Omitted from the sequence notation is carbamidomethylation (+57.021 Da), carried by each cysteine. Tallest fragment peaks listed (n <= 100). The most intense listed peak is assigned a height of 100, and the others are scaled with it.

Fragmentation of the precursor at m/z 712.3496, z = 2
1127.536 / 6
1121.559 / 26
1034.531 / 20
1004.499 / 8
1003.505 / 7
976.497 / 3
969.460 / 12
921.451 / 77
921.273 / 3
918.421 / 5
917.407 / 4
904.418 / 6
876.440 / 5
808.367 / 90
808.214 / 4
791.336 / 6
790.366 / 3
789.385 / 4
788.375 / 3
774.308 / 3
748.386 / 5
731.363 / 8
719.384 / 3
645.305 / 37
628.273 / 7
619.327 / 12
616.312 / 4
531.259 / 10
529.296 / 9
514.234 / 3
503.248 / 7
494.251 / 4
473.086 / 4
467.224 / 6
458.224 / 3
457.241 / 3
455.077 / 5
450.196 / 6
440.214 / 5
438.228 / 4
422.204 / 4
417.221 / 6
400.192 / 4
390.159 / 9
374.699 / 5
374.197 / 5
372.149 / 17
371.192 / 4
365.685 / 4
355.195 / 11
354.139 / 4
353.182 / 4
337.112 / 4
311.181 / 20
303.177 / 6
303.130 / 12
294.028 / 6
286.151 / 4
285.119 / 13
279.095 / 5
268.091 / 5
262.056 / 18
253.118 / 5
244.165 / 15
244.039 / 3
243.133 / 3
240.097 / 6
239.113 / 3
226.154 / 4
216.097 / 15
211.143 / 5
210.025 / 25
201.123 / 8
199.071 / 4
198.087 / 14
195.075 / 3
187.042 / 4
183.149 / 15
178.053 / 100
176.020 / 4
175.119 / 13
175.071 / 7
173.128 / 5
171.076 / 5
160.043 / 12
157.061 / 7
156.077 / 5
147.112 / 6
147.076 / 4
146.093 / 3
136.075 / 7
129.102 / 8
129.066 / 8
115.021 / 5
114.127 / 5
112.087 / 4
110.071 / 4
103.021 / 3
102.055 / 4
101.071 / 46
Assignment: no confident match
Neutral mass: 1422.685 Da

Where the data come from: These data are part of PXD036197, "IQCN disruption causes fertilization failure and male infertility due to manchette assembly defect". In terms of species, the sample is from Mus musculus. The sample: strain: C57BL/6J; material: testis; time: 8 weeks of age; extract: calmodulin immunoprecipitation eluate. Cleavage enzyme: trypsin. Source instrument: Q Exactive HF. Charge deconvolution was applied to those fragments whose charge was readable.